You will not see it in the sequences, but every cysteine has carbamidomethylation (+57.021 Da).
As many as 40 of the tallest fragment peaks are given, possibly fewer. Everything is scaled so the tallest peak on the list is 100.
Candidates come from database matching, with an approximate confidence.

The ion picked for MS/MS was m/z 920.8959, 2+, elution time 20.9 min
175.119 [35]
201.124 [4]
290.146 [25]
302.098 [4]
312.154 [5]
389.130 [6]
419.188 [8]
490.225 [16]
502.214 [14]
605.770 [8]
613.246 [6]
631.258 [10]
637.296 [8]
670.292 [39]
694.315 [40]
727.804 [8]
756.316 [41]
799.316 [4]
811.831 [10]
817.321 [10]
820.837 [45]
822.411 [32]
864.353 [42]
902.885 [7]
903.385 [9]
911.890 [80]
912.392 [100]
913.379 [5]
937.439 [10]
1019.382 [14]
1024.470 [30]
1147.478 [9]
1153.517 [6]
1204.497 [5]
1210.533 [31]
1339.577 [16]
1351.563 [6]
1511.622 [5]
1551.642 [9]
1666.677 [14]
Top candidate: LSEGDEGESDKGFAEDR
ID confidence: confident
Not ruled out: -
Mods: none | Monoisotopic mass: 1839.7759 Da | Explained intensity: 97% | Backbone bonds with an ion: 16 of 16
Assignments: 175.12 y1; 201.12 b2; 290.15 y2; 302.10 int(EGD); 312.15 b3-H2O; 389.13 int(SEGD); 419.19 y3; 490.23 y4; 502.21 b5; 605.77 y11++; 613.25 b6-H2O; 631.26 b6; 637.30 y5; 670.29 y12++; 694.32 y6; 727.80 y13++; 756.32 y14++; 799.32 b8-H2O; 811.83 y15-H2O++; 817.32 b8; 820.84 y15++; 822.41 y7; 864.35 y16++; 911.89 p-H2O++; 912.39 p-H2O++ 13C; 937.44 y8; 1019.38 b10; 1024.47 y9; 1147.48 b11; 1153.52 y10; 1204.50 b12; 1210.53 y11; 1339.58 y12; 1351.56 b13; 1511.62 y14; 1551.64 b15; 1666.68 b16

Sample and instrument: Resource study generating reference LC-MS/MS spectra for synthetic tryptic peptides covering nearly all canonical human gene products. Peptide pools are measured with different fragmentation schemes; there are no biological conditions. The sample: run type: standard. Method used for fragmentation: HCD. Sample: chemically synthesised peptides.